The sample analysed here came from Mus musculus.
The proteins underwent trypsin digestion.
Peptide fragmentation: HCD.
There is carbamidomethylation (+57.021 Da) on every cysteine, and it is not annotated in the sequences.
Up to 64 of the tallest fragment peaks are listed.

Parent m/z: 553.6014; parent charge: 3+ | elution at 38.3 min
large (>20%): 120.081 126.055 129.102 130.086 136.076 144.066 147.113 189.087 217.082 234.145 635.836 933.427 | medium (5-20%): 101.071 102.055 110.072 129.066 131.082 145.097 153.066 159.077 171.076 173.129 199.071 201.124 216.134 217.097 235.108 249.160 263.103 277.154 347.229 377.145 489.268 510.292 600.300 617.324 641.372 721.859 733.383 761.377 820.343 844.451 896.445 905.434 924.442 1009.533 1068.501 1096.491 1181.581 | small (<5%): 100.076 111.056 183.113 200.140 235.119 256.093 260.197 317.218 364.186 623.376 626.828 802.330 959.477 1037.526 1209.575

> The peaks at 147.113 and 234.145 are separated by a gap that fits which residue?
The residue mass of serine (S) is 87.032, which matches the gap of 87.032.

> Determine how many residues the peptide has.
It contains 15 residues.

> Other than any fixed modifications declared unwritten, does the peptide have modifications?
No, none.

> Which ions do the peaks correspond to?
189.087,a2
234.145,y2
136.076,imm(Y)
129.102,y1-H2O
147.113,y1
130.086,y1-NH3
635.836,y11^2
217.082,b2
510.292,y4
347.229,y3
216.134,y2-H2O
199.071,b2-H2O
721.859,y13^2
249.160,internal-IY-CO
173.129,internal-SI-CO
131.082,internal-TG-CO
201.124,internal-SI
102.055,imm(E)
159.077,internal-TG
277.154,internal-IY
256.093,b3-H2O
364.186,internal-SIY
623.376,y5
183.113,internal-SI-H2O
626.828,y11-H2O^2

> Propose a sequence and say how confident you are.
DTGDTRESSSIYISK [confident, 99%]

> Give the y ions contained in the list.
y1, y2, y3, y4, y5, y11 and y13.